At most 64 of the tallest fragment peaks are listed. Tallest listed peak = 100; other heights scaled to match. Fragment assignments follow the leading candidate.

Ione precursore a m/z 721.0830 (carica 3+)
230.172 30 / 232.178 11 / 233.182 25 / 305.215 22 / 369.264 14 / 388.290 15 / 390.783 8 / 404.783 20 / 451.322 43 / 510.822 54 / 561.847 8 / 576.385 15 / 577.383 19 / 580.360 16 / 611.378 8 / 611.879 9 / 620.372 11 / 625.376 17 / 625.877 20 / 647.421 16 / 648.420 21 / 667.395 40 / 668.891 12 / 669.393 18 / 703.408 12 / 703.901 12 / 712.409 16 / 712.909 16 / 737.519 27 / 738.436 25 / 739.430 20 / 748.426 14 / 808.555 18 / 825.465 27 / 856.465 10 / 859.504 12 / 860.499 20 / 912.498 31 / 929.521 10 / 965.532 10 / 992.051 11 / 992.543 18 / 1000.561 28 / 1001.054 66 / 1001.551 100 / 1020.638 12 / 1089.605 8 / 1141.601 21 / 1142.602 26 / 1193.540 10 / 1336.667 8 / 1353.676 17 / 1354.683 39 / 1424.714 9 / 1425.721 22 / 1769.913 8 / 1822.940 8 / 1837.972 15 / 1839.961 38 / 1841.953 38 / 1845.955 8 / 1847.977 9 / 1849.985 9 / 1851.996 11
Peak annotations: 451.322: y1 +K(tmtpro); 580.360: y2 +E; 667.395: y3 +S; 738.436: y4 +A; 825.465: y5 +S; 912.498: y6 +S; 1141.601: y8 +TQ; 1353.676: y10 +PD; 1424.714: y11 +A; 737.519: b1 +(tmtpro)-K(tmtpro); 369.264: b1²⁺; 808.555: b2 +A; 404.783: b2²⁺; 1020.638: b4 +PD; 510.822: b4²⁺; 625.376: b6²⁺ +TQ; 668.891: b7²⁺ +S; 712.409: b8²⁺ +S; 1336.667: y10-NH3; 703.408: b8-H2O²⁺; 703.901: b8-NH3²⁺; 305.215: intact tag; 625.877: b6²⁺ 13C; 669.393: b7²⁺ 13C; 712.909: b8²⁺ 13C; 1142.602: y8 13C
Possible identities:
* (tmtpro)-K(tmtpro)APDTQSSASEK(tmtpro) (prob. 99%)
Mods: a TMTpro tag on the N-terminus, a TMTpro tag on K1 and a TMTpro tag on K12
Molecular formula: C74[13C]21H160N18[15N]6O31
Explained intensity: 43%
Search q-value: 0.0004
Protein's organism: Homo sapiens
Precursor neutral mass: 2160.227 Da
Residues whose order the peaks leave open: P3-D4, T5-Q6

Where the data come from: Derived from Homo sapiens. The sample: material: cells. The digest was prepared with trypsin. Fragmented by HCD.